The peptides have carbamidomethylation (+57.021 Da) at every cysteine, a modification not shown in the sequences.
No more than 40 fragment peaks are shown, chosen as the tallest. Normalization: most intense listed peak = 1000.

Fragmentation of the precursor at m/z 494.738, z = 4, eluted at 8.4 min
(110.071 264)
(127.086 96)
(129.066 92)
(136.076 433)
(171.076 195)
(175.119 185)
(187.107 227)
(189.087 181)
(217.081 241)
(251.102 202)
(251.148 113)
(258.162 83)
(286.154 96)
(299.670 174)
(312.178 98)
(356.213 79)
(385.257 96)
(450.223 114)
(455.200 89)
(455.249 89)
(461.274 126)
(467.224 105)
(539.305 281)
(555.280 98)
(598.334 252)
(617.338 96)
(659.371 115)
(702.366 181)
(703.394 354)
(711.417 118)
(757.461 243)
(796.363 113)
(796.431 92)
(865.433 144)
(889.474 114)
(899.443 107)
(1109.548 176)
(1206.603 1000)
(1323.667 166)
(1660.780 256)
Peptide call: TDVSTEHPPFYYNIHR (0.99)
Modified residues: none
Calculated monoisotopic mass: 1974.9224 Da
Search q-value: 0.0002
Observed mass: 1974.923 Da
Order not fixed by the main ion series: T1-D2, S4-H7, P9-F10, N13-I14
Peak annotations:
1206.603 → y9
136.076 → immonium Y
539.305 → y4
110.071 → immonium H
1660.780 → y13
217.081 → b2
187.107 → internal VS
175.119 → y1
189.087 → a2
702.366 → y5
1109.548 → y8
865.433 → y6
251.148 → internal IH
555.280 → y8(2+)
312.178 → y2

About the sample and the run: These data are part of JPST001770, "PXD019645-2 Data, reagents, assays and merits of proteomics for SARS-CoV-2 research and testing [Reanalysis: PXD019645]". Digestion enzyme: trypsin. Acquired on Orbitrap Fusion Lumos.